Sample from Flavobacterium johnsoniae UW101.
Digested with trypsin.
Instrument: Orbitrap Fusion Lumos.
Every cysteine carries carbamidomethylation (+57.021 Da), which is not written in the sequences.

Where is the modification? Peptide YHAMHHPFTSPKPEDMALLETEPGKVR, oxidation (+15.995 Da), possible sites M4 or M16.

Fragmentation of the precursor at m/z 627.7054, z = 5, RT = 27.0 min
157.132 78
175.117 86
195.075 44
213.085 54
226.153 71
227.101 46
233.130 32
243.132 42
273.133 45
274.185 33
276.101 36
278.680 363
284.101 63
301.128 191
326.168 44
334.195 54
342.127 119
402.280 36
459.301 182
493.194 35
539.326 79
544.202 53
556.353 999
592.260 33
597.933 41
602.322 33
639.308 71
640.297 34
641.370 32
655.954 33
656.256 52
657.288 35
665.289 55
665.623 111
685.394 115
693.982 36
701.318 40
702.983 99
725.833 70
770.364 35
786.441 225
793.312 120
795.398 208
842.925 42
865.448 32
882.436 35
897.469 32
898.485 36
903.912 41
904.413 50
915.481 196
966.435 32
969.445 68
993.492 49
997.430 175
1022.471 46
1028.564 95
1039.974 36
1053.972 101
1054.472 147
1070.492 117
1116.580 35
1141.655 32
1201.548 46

It is on M4, making the peptide YHAM[Oxidation]HHPFTSPKPEDMALLETEPGKVR. Supporting ion data: b5 at 656.256, b12²⁺ at 725.833 and b6 at 793.312. Fit: M4, not M16.

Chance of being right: 99%
Fragment assignments:
y1: 175.117
y2: 274.185
y3: 402.280
y4: 459.301
y5: 556.353
y5²⁺: 278.680
y6: 685.394
y7: 786.441
y8: 915.481
y9: 1028.564
y10: 1141.655
y15²⁺: 842.925
b2: 301.128
b5: 656.256
b6: 793.312
b12²⁺: 725.833
b15³⁺: 597.933
b17²⁺: 997.430
b17³⁺: 665.289
b18²⁺: 1053.972
b18³⁺: 702.983
y5-NH3: 539.326
y6-H2O²⁺: 334.195
y8-H2O: 897.469
b5-CH4SO: 592.260
a2: 273.133
int PK: 226.153
int PE: 227.101
int LE: 243.132
int PED: 342.127
int HAM[Oxidation]H: 493.194
int PEDMA: 544.202
int PEDMAL: 657.288
b17³⁺ M+1: 665.623
b18²⁺ M+1: 1054.472